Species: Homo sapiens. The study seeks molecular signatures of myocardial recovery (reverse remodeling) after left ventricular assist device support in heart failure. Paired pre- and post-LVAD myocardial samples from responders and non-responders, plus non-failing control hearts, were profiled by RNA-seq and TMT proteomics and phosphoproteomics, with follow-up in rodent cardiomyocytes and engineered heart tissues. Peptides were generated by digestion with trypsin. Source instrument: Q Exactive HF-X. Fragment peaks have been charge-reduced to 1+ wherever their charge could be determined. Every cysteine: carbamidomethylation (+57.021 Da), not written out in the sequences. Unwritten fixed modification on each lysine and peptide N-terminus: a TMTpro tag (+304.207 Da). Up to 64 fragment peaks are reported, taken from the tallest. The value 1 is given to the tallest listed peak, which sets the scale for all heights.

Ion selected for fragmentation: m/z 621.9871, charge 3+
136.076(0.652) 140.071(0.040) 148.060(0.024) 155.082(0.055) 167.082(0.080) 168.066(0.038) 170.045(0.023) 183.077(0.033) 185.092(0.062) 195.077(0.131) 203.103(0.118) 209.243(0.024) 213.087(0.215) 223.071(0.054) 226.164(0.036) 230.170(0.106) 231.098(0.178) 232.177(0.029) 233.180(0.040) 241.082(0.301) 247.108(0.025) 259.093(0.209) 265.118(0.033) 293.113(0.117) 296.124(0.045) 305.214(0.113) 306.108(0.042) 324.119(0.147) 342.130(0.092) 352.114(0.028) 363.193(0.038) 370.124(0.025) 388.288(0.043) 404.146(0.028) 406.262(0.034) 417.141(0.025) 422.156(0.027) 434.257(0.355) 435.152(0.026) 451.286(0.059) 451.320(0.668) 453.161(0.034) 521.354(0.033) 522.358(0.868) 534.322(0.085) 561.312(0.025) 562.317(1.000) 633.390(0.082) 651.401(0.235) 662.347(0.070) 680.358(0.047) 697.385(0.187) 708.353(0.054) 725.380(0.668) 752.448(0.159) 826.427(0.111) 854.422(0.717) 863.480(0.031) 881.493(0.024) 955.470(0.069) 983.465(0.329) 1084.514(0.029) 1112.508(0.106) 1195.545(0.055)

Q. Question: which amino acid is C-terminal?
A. The residue is lysine (K).

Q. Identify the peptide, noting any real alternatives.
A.
- EQYEEETEAK 99%

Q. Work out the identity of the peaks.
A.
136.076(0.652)[imm Y] 140.071(0.040)[?] 148.060(0.024)[?] 155.082(0.055)[?] 167.082(0.080)[?] 168.066(0.038)[?] 170.045(0.023)[?] 183.077(0.033)[?] 185.092(0.062)[?] 195.077(0.131)[?] 203.103(0.118)[ET-CO internal] 209.243(0.024)[?] 213.087(0.215)[ET-H2O internal] 223.071(0.054)[?] 226.164(0.036)[y1++] 230.170(0.106)[?] 231.098(0.178)[ET internal] 232.177(0.029)[?] 233.180(0.040)[?] 241.082(0.301)[EE-H2O internal] 247.108(0.025)[?] 259.093(0.209)[EE internal] 265.118(0.033)[YE-CO internal] 293.113(0.117)[YE internal] 296.124(0.045)[?] 305.214(0.113)[whole tag] 306.108(0.042)[?] 324.119(0.147)[?] 342.130(0.092)[?] 352.114(0.028)[?] 363.193(0.038)[?] 370.124(0.025)[?] 388.288(0.043)[?] 404.146(0.028)[YEE-H2O internal] 406.262(0.034)[a1] 417.141(0.025)[?] 422.156(0.027)[YEE internal] 434.257(0.355)[b1] 435.152(0.026)[?] 451.286(0.059)[?] 451.320(0.668)[y1] 453.161(0.034)[?] 521.354(0.033)[?] 522.358(0.868)[y2] 534.322(0.085)[a2] 561.312(0.025)[?] 562.317(1.000)[b2] 633.390(0.082)[y3-H2O] 651.401(0.235)[y3] 662.347(0.070)[?] 680.358(0.047)[?] 697.385(0.187)[a3] 708.353(0.054)[b3-NH3] 725.380(0.668)[b3] 752.448(0.159)[y4] 826.427(0.111)[a4] 854.422(0.717)[b4] 863.480(0.031)[y5-H2O] 881.493(0.024)[y5] 955.470(0.069)[a5] 983.465(0.329)[b5] 1084.514(0.029)[a6] 1112.508(0.106)[b6] 1195.545(0.055)[b7-H2O]

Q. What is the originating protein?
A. Myosin-6 (MYH6, P13533), residues 1347 to 1356; number of other genes with the same peptide: 1.

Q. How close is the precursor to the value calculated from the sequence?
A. Referenced to the computed m/z of 621.9871, the error is 0.0 ppm.

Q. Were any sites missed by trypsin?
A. Zero missed sites.